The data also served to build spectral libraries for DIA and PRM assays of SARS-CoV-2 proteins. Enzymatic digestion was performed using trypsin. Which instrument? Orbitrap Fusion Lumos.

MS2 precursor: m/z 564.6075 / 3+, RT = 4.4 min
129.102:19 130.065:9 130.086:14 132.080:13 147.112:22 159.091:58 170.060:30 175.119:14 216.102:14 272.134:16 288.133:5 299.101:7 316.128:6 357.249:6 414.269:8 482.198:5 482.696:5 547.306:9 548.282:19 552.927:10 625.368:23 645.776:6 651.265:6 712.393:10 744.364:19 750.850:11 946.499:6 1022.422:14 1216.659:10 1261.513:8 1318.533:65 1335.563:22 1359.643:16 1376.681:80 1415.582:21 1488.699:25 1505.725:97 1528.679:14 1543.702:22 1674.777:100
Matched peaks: y1 147.112, y3 357.249, y4 414.269, y6 625.368, y7 712.393, y9 946.499, y11 1216.659, y12 1376.681, y13 1505.725, b2 316.128, b11 1335.563, y1-H2O 129.102, y1-NH3 130.086, y12-NH3 1359.643, y13-NH3 1488.699, y13-H2O++ 744.364, b7-NH3++ 482.198, b10-NH3 1261.513, b11-NH3 1318.533, b12-NH3 1415.582, b13-NH3 1528.679, a2 288.133, imm. W 159.091, b7-NH3++ M+1 482.696
Assignment: WEC[Carbamidomethyl]NRPHSPNGPLK
Confidence in the match: near certain, 99%
Calculated mass: 1690.7998 Da
Share of listed intensity explained: 65%
Observed mass: 1690.801 Da